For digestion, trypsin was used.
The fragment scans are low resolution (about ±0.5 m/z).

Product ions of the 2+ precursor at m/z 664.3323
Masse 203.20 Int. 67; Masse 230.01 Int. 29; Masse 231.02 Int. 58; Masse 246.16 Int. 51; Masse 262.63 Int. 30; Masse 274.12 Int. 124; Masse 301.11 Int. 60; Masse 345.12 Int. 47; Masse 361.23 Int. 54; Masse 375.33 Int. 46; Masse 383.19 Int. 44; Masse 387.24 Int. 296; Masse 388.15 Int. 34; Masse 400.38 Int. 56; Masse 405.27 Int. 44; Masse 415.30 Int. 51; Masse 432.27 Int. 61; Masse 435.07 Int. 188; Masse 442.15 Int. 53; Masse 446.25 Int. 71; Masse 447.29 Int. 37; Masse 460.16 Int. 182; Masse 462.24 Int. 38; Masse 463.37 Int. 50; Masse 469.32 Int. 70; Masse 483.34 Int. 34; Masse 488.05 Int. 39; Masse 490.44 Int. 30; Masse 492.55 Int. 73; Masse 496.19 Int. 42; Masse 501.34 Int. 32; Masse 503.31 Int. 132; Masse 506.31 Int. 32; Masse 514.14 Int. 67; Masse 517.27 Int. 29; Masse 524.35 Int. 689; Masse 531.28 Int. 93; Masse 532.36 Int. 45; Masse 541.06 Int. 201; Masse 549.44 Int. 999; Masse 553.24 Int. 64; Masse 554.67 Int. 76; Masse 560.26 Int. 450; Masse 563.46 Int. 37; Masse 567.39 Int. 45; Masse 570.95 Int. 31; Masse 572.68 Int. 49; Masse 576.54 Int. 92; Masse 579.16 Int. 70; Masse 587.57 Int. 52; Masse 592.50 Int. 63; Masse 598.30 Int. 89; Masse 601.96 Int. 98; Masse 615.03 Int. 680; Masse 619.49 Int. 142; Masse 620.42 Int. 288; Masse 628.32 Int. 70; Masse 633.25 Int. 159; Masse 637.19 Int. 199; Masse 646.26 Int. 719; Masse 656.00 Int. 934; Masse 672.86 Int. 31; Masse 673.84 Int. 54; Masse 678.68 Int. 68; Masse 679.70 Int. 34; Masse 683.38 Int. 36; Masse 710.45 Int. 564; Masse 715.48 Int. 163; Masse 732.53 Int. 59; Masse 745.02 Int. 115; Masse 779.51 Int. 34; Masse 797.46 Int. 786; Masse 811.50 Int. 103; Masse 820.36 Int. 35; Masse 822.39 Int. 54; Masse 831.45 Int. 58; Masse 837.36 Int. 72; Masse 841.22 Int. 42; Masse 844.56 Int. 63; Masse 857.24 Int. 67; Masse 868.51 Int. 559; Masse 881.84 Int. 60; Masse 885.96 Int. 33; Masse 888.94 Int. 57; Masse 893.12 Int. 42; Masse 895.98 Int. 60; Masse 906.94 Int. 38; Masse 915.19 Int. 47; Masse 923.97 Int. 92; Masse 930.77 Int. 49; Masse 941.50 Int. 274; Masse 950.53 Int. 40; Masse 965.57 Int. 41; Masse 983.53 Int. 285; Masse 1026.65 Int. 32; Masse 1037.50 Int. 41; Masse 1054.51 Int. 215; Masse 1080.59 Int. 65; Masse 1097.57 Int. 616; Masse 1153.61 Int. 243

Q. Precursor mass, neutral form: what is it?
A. 1326.650 Da, i.e. (m/z − 1.00728) × 2.

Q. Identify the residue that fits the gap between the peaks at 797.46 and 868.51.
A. A residue mass of 71.04, that of alanine (A), matches the observed gap of 71.05.

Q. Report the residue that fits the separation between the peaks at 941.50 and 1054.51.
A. Difference 113.01, in line with leucine or isoleucine (L/I) (residue mass 113.08).

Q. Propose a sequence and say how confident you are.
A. VMNDASWHLVR
P(correct): 99%

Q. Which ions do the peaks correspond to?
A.
  274.12 y2
  387.24 y3
  524.35 y4
  710.45 y5
  797.46 y6
  868.51 y7
  435.07 y7++
  983.53 y8
  1097.57 y9
  549.44 y9++
  615.03 y10++
  345.12 b3
  460.16 b4
  531.28 b5
  941.50 b8
  1054.51 b9
  1153.61 b10
  506.31 y4-H2O
  779.51 y6-H2O
  965.57 y8-H2O
  1080.59 y9-NH3
  442.15 b4-H2O
  514.14 b5-NH3
  1037.50 b9-NH3
  203.20 a2
  432.27 a4
  388.15 y3 M+1